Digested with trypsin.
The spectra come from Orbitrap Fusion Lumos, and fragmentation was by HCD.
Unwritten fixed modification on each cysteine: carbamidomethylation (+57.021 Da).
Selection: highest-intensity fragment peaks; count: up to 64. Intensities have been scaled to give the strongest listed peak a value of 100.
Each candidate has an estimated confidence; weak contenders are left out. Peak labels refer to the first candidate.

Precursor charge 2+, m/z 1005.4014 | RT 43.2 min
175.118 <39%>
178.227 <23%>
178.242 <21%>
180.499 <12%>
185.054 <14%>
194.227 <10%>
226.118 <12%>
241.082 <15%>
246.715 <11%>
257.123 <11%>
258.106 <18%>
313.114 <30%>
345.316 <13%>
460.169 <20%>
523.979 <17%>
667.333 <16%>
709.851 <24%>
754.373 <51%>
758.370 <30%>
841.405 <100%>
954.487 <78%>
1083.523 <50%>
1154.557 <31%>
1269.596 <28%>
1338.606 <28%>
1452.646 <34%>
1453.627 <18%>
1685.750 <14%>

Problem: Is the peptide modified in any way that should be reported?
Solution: Yes, it has phosphorylation on S6.

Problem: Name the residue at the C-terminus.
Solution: Arginine, written R.

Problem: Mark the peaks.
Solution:
| m/z | ion |
|---|---|
| 175.12 | y1 |
| 185.05 | b2-H2O |
| 258.11 | int(QE) |
| 313.11 | b3-H2O |
| 460.17 | b4 |
| 667.33 | y5 |
| 754.37 | y6 |
| 841.41 | y7 |
| 954.49 | y8 |
| 1083.52 | y9 |
| 1154.56 | y10 |
| 1269.60 | y11 |
| 1338.61 | y12-H3PO4 |
| 1452.65 | y13-H3PO4 |

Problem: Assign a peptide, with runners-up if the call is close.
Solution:
1) DSQENS(ph)DAELSSSEYIR | 95%

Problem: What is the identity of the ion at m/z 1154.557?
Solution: m/z 1154.557 is labelled y10, which refers to the last 10 residues (AELSSSEYIR), charge 1+.

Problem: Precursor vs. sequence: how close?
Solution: The computed m/z is 1005.4022; the error is therefore -0.8 ppm.